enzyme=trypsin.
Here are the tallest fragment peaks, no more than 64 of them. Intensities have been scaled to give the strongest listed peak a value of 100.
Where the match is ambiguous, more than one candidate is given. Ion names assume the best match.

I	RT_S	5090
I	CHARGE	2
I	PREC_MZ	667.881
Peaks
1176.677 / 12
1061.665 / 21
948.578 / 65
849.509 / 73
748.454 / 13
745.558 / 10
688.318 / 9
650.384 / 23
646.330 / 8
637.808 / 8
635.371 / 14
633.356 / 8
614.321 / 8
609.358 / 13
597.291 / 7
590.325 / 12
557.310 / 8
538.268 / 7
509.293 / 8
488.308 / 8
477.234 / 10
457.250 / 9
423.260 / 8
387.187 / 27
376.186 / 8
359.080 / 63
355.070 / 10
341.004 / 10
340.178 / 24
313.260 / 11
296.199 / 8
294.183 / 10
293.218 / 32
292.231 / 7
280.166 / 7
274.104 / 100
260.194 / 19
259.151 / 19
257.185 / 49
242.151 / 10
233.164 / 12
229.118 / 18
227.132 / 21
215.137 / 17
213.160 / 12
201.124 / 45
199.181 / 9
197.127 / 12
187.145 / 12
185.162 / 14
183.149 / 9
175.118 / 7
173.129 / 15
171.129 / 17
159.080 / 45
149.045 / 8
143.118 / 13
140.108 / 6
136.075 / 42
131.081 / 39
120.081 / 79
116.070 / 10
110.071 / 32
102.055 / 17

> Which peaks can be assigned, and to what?
y2 260.194 | y4 488.308 | y5 635.371 | y6 748.454 | y7 849.509 | y8 948.578 | y9 1061.665 | y10 1176.677 | b3 274.104 | b4 387.187 | a2 131.081 | int(LFD) 376.186 | int(TLFD) 477.234 | Imm-F 120.081

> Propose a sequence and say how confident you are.
1. SADIVTLFDLIK	firm, 99%

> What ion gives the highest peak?
Ion b3 is the peak at m/z 274.104: the first 3 residues (SAD), charge 1+.